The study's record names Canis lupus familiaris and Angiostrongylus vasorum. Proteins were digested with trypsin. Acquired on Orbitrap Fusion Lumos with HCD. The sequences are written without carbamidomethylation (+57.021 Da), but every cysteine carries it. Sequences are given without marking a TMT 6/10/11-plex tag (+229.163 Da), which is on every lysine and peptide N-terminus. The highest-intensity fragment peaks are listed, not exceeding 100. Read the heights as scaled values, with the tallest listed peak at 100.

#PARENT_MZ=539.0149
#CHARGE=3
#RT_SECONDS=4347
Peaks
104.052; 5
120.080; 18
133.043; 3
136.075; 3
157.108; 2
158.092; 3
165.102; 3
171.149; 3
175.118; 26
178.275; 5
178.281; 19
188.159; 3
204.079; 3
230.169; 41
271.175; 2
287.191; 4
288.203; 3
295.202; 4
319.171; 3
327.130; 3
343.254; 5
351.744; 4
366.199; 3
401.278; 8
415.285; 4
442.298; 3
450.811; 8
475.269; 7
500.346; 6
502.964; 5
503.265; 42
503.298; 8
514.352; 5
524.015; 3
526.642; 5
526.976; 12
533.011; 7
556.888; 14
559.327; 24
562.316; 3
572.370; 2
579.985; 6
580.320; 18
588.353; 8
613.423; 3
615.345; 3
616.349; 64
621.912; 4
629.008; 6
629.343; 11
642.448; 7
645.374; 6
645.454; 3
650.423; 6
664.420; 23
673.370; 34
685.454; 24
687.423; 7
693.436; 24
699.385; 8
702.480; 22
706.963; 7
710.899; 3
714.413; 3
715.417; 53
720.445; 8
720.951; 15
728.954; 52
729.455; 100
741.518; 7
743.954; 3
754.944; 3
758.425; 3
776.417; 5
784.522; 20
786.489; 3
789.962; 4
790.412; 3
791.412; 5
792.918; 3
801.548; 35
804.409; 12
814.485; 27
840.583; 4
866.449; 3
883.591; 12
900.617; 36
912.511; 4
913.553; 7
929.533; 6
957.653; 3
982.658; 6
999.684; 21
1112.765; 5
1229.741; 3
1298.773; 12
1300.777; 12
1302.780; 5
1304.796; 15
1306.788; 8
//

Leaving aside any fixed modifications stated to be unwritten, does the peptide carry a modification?
Modifications to report: none.

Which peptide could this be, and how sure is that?
GSEIVVVGKLR
Estimated confidence: 99%
Could also be: none found

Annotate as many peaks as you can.
616.349 = b4; 715.417 = b5; 503.265 = b3; 230.169 = whole tag; 900.617 = y6; 801.548 = y5; 814.485 = b6; 175.118 = y1; 685.454 = y4-17; 664.420 = b9^2; 702.480 = y4; 999.684 = y7; 784.522 = y5-17; 556.888 = y8^2; 883.591 = y6-17; 450.811 = y6^2; 588.353 = a4; 401.278 = y5^2; 533.011 = parent-18^3; 475.269 = a3; 687.423 = a5; 913.553 = b7; 982.658 = y7-17; 500.346 = y7^2; 1112.765 = y8; 514.352 = internal-VGK; 287.191 = b1; 415.285 = internal-GK; 351.744 = y4^2; 442.298 = y6-17^2; 158.092 = y1-17; 613.423 = internal-VVGK; 645.454 = y3; 288.203 = y2; 786.489 = a6; 271.175 = y2-17; 157.108 = y1-18